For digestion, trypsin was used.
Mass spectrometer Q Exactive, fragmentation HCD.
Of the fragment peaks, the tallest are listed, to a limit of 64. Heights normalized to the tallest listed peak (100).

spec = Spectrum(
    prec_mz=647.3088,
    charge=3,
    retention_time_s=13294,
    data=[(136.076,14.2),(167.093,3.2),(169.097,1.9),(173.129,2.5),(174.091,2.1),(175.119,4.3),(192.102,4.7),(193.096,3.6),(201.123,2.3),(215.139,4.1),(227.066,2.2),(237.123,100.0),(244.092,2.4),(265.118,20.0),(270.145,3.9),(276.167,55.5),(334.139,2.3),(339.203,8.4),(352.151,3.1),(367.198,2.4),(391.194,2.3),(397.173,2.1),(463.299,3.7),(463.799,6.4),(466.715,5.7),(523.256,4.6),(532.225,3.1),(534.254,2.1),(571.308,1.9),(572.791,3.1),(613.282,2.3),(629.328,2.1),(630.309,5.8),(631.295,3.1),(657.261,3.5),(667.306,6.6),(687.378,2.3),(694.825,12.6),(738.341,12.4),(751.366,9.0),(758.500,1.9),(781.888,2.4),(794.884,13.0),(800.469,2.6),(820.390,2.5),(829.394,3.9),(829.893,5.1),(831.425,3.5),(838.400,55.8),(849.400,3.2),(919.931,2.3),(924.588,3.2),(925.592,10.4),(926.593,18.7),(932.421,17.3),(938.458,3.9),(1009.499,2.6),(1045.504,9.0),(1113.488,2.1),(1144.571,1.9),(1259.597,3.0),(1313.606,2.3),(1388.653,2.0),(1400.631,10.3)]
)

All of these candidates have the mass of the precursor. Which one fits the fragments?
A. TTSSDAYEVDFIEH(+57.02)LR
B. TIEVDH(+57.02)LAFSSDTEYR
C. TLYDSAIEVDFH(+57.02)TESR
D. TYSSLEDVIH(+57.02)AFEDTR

Candidate D.

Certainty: 90%
Annotated peaks:
136.076 → immonium Y
173.129 → internal SL-CO
175.119 → y1
201.123 → internal SL
237.123 → a2
265.118 → b2
276.167 → y2
334.139 → b3-H2O
352.151 → b3
391.194 → y3
466.715 → y7 2+
523.256 → y8 2+
534.254 → b5-H2O
572.791 → y9 2+
630.309 → y10 2+
667.306 → y5
694.825 → y11 2+
738.341 → y6
751.366 → y12 2+
794.884 → y13 2+
829.394 → y14-H2O 2+
829.893 → y14-NH3 2+
838.400 → y14 2+
919.931 → y15 2+
932.421 → y7
1045.504 → y8
1144.571 → y9
1259.597 → y10
1388.653 → y11